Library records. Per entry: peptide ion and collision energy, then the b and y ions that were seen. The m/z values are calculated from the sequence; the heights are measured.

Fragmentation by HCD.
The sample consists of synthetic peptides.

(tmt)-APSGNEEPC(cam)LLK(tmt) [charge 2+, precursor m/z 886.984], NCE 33
301.207	74	b1+
376.276	58	y1+
398.260	3	b2+
489.360	23	y2+
542.314	5	b4+
602.444	13	y3+
656.357	9	b5+
736.884	20	y11++
762.474	6	y4+
785.399	17	b6+
859.527	100	y5+
914.442	47	b7+
988.570	15	y6+
1011.494	1	b8+
1117.612	9	y7+
1171.525	8	b9+
1231.655	4	y8+
1284.609	9	b10+
1288.677	8	y9+
1375.709	5	y10+
1397.693	10	b11+
1472.762	43	y11+

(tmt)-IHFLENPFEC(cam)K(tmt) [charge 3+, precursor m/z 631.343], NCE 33
240.660	9	b2++
268.657	4	y2++
314.194	46	b3++
333.178	2	y3++
343.254	9	b1+
370.736	25	b4++
376.276	27	y1+
406.712	4	y4++
435.258	44	b5++
455.239	72	y5++
480.313	53	b2+
492.279	100	b6++
512.260	5	y6++
536.306	69	y2+
540.806	28	b7++
614.340	2	b8++
627.382	30	b3+
665.349	68	y3+
678.861	2	b9++
740.466	12	b4+
812.417	22	y4+
869.508	15	b5+
909.470	25	y5+
983.551	25	b6+
1023.513	4	y6+
1152.556	2	y7+

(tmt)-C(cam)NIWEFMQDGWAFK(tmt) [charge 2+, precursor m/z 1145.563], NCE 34
376.276	61	y1+
390.201	28	b1+
504.244	47	b2+
523.344	52	y2+
594.381	46	y3+
617.328	74	b3+
780.461	10	y4+
803.407	33	b4+
837.482	100	y5+
932.450	55	b5+
952.509	16	y6+
1079.518	26	b6+
1080.568	22	y7+
1210.559	15	b7+
1211.608	19	y8+
1338.617	6	b8+
1358.677	14	y9+
1453.644	18	b9+
1487.719	11	y10+
1510.666	5	b10+
1673.798	6	y11+
1696.745	2	b11+